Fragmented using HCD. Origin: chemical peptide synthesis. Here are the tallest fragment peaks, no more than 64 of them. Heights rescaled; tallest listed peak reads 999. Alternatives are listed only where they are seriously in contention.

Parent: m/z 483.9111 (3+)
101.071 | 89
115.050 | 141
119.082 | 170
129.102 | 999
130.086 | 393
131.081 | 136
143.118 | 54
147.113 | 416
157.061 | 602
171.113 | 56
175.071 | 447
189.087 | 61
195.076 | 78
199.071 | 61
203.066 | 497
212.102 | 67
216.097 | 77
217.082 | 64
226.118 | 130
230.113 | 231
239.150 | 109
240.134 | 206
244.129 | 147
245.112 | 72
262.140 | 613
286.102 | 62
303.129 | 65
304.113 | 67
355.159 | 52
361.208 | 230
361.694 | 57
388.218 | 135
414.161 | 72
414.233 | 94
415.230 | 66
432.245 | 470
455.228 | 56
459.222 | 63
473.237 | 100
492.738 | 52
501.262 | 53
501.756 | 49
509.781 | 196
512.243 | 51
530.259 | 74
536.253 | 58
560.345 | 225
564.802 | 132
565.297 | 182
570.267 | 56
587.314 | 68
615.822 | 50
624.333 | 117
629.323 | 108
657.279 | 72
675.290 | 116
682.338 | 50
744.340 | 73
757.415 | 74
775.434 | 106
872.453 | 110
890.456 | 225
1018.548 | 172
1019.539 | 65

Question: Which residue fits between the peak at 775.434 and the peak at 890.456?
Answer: The match is aspartate (D): gap 115.022, residue mass 115.027.

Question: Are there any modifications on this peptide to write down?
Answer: Negative.

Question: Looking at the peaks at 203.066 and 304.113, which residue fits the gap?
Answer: The peaks are 101.047 apart, matching threonine (T) with residue mass 101.048.

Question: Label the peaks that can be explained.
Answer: 147.113 y1, 262.140 y2, 361.208 y3, 432.245 y4, 560.345 y5, 775.434 y7, 388.218 y7²⁺, 890.456 y8, 1018.548 y9, 509.781 y9²⁺, 624.333 y11²⁺, 203.066 b2, 304.113 b3, 675.290 b6, 129.102 y1-H2O, 130.086 y1-NH3, 244.129 y2-H2O, 245.112 y2-NH3, 414.233 y4-H2O, 757.415 y7-H2O, 872.453 y8-H2O, 501.262 y9-NH3²⁺, 564.802 y10-H2O²⁺, 565.297 y10-NH3²⁺, 615.822 y11-NH3²⁺, 286.102 b3-H2O, 414.161 b4-H2O, 657.279 b6-H2O, 536.253 b10-H2O²⁺, 175.071 a2, 143.118 internal AV-CO, 171.113 internal AV, 189.087 internal DT-CO, 199.071 internal DT-H2O, 212.102 internal TQ-H2O, 216.097 internal SQ, 217.082 internal DT, 230.113 internal TQ, 415.230 internal SQKA, 459.222 internal QKDS, 473.237 internal DTQK, 101.071 Q immonium

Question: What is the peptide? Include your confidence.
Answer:
1) SDTQKDSQKAVDK - 99%